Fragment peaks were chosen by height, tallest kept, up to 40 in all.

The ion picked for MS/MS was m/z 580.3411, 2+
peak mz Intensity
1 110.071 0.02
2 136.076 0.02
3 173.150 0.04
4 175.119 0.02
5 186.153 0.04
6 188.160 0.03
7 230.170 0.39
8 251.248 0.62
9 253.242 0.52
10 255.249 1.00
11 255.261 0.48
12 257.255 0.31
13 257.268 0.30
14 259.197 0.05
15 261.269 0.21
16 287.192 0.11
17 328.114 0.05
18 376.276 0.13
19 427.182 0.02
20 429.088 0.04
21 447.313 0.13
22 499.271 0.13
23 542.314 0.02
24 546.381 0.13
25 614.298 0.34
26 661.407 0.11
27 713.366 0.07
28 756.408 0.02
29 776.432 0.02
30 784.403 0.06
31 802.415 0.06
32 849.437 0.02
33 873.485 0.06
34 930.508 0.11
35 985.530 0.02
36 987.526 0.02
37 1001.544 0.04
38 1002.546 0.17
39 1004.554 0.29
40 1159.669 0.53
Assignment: (+229.16)-GPDDVAK(+229.16) 0.99
Formula: C45[13C]8H88N10[15N]2O16 | Theoretical neutral mass: 1158.6650 Da | Backbone bonds with an ion: 6 of 6 | From protein: isoleucine--tRNA ligase (A0A3Q2DK28) | Taxon: Cyprinodon variegatus | Measured neutral mass: 1158.668 Da
Fragment assignments: 230.170 whole tag, 259.197 a1, 287.192 b1, 376.276 y1, 447.313 y2, 499.271 b3, 546.381 y3, 614.298 b4, 661.407 y4, 713.366 b5, 756.408 a6, 776.432 y5, 784.403 b6, 873.485 y6, 1159.669 prec

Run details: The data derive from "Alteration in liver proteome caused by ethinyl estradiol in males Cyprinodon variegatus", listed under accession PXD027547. This one is from Cyprinodon variegatus. Protein cleavage by trypsin. Recorded on LTQ Orbitrap Elite.